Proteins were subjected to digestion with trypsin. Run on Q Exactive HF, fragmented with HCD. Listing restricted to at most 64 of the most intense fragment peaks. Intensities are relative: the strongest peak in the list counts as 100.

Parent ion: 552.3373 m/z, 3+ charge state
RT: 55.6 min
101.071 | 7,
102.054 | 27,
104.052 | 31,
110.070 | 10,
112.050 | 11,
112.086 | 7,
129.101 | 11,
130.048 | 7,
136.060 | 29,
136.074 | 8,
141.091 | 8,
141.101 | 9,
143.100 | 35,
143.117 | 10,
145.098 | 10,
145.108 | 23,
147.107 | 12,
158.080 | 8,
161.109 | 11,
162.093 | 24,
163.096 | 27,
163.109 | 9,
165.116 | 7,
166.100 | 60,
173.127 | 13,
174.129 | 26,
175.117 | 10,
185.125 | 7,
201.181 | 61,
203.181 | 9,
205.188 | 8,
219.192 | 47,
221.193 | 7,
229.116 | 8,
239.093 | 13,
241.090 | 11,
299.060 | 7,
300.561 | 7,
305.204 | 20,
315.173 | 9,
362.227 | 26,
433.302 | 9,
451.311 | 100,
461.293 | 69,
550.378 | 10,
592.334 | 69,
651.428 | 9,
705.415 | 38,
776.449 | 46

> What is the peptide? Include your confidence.
(itraq8)-GVMLAVETVK(itraq8) - almost certain, 99%

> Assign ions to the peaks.
102.054 immonium E, 104.052 immonium M, 362.227 b1, 433.302 a2, 451.311 y1, 461.293 b2, 550.378 y2, 592.334 b3, 651.428 y3, 705.415 b4, 776.449 b5

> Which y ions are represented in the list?
y1, y2 and y3.